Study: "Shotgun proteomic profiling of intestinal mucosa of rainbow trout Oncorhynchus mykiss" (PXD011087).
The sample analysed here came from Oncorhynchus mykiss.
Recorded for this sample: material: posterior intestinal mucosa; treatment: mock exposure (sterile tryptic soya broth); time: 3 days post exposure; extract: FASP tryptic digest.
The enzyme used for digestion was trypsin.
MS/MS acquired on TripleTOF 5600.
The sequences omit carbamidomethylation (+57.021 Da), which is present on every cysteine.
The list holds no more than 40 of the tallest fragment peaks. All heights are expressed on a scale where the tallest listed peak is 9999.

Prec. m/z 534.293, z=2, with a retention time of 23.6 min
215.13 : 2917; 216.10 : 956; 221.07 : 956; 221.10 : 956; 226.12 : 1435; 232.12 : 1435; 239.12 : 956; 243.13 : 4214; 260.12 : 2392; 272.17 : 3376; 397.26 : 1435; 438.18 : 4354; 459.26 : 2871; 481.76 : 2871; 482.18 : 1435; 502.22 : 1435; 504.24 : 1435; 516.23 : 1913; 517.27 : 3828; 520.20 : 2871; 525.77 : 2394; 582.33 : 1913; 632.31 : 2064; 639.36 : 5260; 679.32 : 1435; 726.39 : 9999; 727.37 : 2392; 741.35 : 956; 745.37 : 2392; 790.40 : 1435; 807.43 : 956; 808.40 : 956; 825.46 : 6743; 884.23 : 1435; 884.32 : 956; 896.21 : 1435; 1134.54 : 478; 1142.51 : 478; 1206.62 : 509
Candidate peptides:
1. ELVSGANHIK [high, 99%]
Mods: none
Explained intensity: 38%
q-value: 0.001
Stretches of unproven order: E1-L2, A6-N7, I9-K10
Ion assignments: 397.26 -> y3; 582.33 -> y5; 639.36 -> y6; 726.39 -> y7; 825.46 -> y8; 243.13 -> b2; 808.40 -> b8; 807.43 -> y8-H2O; 790.40 -> b8-H2O; 216.10 -> int(SGA)